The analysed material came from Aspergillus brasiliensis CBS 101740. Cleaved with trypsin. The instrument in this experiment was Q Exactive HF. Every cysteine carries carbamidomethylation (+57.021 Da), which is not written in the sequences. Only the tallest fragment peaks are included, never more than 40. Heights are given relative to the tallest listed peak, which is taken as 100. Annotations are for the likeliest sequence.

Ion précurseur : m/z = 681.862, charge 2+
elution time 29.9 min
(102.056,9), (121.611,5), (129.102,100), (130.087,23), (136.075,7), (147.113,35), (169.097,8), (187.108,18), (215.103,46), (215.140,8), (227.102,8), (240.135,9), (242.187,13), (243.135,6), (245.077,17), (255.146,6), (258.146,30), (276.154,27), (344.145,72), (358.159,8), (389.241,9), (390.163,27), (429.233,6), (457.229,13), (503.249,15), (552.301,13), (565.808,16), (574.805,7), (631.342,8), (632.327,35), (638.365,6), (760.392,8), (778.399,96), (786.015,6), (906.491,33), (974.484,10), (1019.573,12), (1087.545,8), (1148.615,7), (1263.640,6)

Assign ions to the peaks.
y1 147.113
y2 276.154
y3 389.241
y4 552.301
y6 778.399
y7 906.491
y8 1019.573
y9 1148.615
y9^2 574.805
y10 1263.640
y10^2 632.327
b2 215.103
b3 344.145
b4 457.229
b8 974.484
y1-H2O 129.102
y1-NH3 130.087
y2-H2O 258.146
y6-H2O 760.392
y9-H2O^2 565.808
a2 187.108
a4 429.233
int. EL-CO 215.140
int. PE 227.102
int. LK 242.187
int. EL 243.135
int. DE 245.077
int. DEL 358.159
int. PEY 390.163
int. PEYI 503.249
immonium E 102.056
immonium Y 136.075

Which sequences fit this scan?
VDELKPEYIEK [99%]

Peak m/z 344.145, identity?
Peak m/z 344.145 -> b3: the first 3 residues (VDE), charge 1+.

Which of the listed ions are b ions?
b2, b3, b4 and b8.

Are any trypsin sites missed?
Missed sites: 0.

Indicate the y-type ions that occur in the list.
y1, y2, y3, y4, y6, y7, y8, y9 and y10.